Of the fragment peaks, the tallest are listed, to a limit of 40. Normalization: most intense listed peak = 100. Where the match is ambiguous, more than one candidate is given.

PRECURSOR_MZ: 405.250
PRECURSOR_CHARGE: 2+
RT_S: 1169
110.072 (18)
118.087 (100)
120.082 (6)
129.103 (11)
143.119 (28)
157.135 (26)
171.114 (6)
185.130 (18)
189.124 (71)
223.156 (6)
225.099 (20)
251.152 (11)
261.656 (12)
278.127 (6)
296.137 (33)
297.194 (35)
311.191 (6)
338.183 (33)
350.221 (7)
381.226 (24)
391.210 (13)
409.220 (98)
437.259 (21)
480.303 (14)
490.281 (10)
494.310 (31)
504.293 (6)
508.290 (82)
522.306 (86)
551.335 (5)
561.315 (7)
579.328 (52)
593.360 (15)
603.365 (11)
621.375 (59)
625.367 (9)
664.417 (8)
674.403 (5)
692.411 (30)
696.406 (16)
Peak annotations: {"110.072": "imm(H)", "118.087": "y1", "157.135": "a2", "171.114": "y2-18", "185.130": "b2", "189.124": "y2", "223.156": "int HL-28", "225.099": "int SH", "251.152": "int HL", "261.656": "b5(2+)", "278.127": "int ASH-18", "296.137": "int ASH", "311.191": "b6(2+)", "338.183": "int SHL", "350.221": "int HLV", "381.226": "a4", "391.210": "b4-18", "409.220": "b4", "494.310": "a5", "504.293": "b5-18", "522.306": "b5", "603.365": "b6-18", "621.375": "b6", "625.367": "y6", "664.417": "a7", "674.403": "b7-18", "692.411": "b7", "696.406": "y7"}
Sequences that fit:
#1 IASHLVAV, 0.99
Modifications: none | Formula: C37H64N10O10 | Monoisotopic mass: 808.4807 Da | Intensity explained: 73% | Bonds covered: 6 of 7 | Source protein: NADH-quinone oxidoreductase subunit D (nuoD, A0A1M6KVT4) | Residues: 106-113 | Measured neutral mass: 808.485 Da | Specificity: one end was not made by the enzyme | Stretches of unproven order: S3-H4

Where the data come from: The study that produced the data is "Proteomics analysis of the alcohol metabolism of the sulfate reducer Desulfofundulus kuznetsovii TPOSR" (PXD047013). The sample comes from Desulfofundulus sp. TPOSR. Recorded for this sample: strain: TPOSR (DSM 110707); genome: GCF_011393055.1; material: cells; treatment: methanol (20 mM) as electron donor; time: mid-exponential phase. Digest: trypsin. The instrument was Orbitrap Exploris 480, and the fragmentation method was HCD.